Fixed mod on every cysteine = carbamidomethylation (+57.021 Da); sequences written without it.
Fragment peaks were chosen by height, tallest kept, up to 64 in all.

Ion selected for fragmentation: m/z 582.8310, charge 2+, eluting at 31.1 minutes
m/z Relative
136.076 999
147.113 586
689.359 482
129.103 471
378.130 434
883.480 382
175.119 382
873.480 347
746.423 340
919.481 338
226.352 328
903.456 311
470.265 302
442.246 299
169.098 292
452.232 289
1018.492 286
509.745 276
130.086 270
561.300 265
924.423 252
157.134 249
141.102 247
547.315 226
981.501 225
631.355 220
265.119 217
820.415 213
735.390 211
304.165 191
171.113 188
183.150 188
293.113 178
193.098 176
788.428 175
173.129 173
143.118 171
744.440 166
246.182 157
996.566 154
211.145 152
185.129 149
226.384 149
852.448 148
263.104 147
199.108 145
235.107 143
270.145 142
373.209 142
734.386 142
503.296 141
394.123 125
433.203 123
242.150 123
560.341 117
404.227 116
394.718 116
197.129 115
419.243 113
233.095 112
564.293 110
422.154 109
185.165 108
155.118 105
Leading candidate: APIHWTNVVK
Confidence: 99%
Molecular formula: C55H85N15O13; Monoisotopic mass: 1163.6451 Da; Matched intensity: 29%; Bond coverage: 8 of 9; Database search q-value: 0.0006
Explained peaks: y1 at 147.11, y1-H2O at 129.10, y7 at 883.48, y6 at 746.42, b8 at 919.48, y7 2+ at 442.25, b2 at 169.10, y1-NH3 at 130.09, a2 at 141.10, y9 2+ at 547.32, b7 at 820.42, y2 at 246.18, y8 at 996.57, y5 at 560.34, b4 at 419.24

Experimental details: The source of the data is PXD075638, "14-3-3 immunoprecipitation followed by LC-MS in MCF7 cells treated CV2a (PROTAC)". Sample species: Homo sapiens. Conditions of this sample: strain: MCF7; material: cells; extract: pan-14-3-3 immunoprecipitation. Enzyme: trypsin. Spectra were acquired by HCD fragmentation; the instrument was Orbitrap Exploris 480.